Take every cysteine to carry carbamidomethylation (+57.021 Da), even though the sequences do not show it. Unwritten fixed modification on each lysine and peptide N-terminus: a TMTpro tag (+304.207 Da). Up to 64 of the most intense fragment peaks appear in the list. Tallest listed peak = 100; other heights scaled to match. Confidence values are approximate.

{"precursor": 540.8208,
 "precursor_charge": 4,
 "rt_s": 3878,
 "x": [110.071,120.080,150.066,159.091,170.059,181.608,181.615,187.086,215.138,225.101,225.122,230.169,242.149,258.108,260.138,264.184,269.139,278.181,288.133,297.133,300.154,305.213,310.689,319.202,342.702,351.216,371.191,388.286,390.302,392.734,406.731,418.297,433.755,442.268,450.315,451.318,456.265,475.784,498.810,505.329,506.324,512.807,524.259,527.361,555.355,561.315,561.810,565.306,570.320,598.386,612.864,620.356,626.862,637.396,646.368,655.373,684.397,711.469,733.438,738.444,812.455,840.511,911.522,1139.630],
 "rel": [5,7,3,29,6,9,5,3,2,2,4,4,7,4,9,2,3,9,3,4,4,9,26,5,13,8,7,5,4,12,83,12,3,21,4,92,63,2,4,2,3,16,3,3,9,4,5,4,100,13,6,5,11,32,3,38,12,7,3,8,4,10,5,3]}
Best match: LHEQVLDLGLTWK [0.99]
Modifications: only the fixed ones
Elemental formula: C88[13C]14H164N20[15N]4O26
Calculated monoisotopic mass: 2159.2600 Da
Explained intensity: 77%
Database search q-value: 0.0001
Species: Homo sapiens
Precursor neutral mass: 2159.254 Da
Stretches of unproven order: none
Ions assigned: 570.32: b7^2 | 451.32: y1 | 406.73: b4^2 | 456.27: b5^2 | 655.37: b9^2 | 637.40: y2 | 159.09: immonium W | 310.69: y2-NH3^2 | 512.81: b6^2 | 342.70: b3^2 | 418.30: b1 | 684.40: b3 | 626.86: b8^2 | 278.18: b2^2 | 305.21: cleaved tag | 555.36: b2 | 260.14: int. TW-CO | 738.44: y3 | 319.20: y2^2 | 561.81: b7-NH3^2 | 110.07: immonium H | 911.52: b5 | 812.46: b4 | 561.32: b7-H2O^2 | 390.30: a1 | 258.11: int. EQ | 288.13: int. TW | 1139.63: b7 | 646.37: b9-H2O^2 | 527.36: a2 | 215.14: int. LT

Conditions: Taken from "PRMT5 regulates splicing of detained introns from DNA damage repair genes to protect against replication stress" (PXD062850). Sample: Homo sapiens. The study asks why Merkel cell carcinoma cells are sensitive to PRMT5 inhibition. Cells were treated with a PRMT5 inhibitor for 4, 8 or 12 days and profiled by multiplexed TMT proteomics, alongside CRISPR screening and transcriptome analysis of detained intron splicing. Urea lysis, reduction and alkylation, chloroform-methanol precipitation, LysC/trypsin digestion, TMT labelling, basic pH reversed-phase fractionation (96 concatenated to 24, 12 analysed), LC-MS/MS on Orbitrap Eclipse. Conditions of this sample: material: Merkel cell carcinoma cells. Digest: trypsin. Spectra were recorded on Orbitrap Eclipse using HCD fragmentation.